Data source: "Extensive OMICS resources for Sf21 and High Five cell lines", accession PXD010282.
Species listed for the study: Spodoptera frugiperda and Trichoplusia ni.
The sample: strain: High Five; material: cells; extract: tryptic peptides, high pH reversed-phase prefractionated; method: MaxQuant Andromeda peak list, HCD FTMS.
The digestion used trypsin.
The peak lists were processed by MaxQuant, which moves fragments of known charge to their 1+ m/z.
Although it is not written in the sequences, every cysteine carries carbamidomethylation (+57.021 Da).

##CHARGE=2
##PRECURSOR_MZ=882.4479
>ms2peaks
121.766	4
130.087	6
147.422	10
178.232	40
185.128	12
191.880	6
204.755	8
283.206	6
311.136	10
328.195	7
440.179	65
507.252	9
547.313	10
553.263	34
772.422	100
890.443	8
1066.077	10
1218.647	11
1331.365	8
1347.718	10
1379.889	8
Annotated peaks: 547.313 = y(5), 772.422 = y(7), 1218.647 = y(11), 185.128 = b(2), 130.087 = y(1)-NH3
Top hit: IAMTEADFLPQLESAK
Confidence in the match: 0.90
Chemical formula: C78H126N18O26S; Precursor mass error: +0.1 ppm; Matched intensity: 36%; Cleavages seen: 4 of 15; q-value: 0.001; Measured neutral mass: 1762.881 Da; Order not shown by the fragments: I1-A2, M3-E5, A6-L9, P10-Q11, L12-K16